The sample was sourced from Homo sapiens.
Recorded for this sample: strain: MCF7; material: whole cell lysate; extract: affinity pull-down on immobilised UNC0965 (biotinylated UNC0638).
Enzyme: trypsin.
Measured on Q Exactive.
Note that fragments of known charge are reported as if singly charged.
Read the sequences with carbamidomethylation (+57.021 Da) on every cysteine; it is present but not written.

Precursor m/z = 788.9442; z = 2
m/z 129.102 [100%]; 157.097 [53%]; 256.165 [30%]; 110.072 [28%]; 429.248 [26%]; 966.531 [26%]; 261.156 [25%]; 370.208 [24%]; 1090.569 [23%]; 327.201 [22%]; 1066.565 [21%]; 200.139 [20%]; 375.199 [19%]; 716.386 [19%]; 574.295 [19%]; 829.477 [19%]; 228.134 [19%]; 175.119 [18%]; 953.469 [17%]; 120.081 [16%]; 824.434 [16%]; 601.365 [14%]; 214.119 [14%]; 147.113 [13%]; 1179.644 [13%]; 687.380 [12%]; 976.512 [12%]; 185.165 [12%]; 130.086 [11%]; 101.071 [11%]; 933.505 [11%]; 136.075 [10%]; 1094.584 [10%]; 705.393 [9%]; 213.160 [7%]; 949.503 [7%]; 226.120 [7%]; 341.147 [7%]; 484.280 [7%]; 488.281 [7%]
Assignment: KSSLM(+15.99)VARSILNNK
Certainty: 0.90
Close rivals: -
Modified residues: oxidation on M5
Theoretical neutral mass: 1575.8767 Da
Mass error: -1.8 ppm
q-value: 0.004
From protein: A-kinase anchor protein 8-like (AKAP8L, Q9ULX6)
Location: 520-533
Protein's organism: Homo sapiens
Measured neutral mass: 1575.874 Da
Residues the ladder does not order: K1-S9
Interpreted peaks: [(129.102, "y1-H2O"), (261.156, "y2"), (375.199, "y3"), (716.386, "y13-NH3^2"), (601.365, "y5"), (147.113, "y1"), (976.512, "b9"), (130.086, "y1-NH3"), (488.281, "y4")]